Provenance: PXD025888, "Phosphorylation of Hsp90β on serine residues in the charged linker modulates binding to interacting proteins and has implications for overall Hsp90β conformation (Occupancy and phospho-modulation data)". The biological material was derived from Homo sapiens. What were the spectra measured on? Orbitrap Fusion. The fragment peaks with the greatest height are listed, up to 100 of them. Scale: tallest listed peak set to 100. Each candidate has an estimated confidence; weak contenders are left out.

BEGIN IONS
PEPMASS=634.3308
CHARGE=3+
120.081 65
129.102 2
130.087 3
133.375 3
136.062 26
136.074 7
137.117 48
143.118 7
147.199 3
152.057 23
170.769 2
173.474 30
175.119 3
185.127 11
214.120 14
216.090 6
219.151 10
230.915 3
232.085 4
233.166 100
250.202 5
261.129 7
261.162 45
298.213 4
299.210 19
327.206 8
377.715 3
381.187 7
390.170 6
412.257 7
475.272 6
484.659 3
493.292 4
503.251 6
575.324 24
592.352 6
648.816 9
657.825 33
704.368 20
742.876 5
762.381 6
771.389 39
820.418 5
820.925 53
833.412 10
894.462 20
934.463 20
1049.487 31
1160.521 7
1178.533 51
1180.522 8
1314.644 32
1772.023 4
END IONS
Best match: IFVGGIK[Label:13C(6)15N(2)]EDTEEYNLR[Label:13C(6)15N(4)]
Conf.: 99%
Other possibilities: none
Mods: a heavy SILAC label on K7 and a heavy SILAC label on R16
Calculated monoisotopic mass: 1899.9697 Da
Cleavages seen: 14 of 15
From protein: Heterogeneous nuclear ribonucleoprotein A3 (HNRNPA3, P51991)
Location: 128-143
Neutral mass: 1899.971 Da
Order not shown by the fragments: G5-I6
Identified fragments: a2 = 233.166, imm. F = 120.081, y14++ = 820.925, y9 = 1178.533, b2 = 261.162, y13++ = 771.389, y10++ = 657.825, y10 = 1314.644, y8 = 1049.487, y4 = 575.324, y5 = 704.368, y15++ = 894.462, y7 = 934.463, int(VGG) = 214.120, y1 = 185.127, y6 = 833.412, y10-H2O++ = 648.816, int(VGGI) = 327.206, int(K[Label:13C(6)15N(2)]ED) = 381.187, y9-H2O = 1160.521, y3 = 412.257, b9-H2O++ = 475.272, y13-H2O++ = 762.381, int(IK[Label:13C(6)15N(2)]) = 250.202, y12++ = 742.876, y2 = 298.213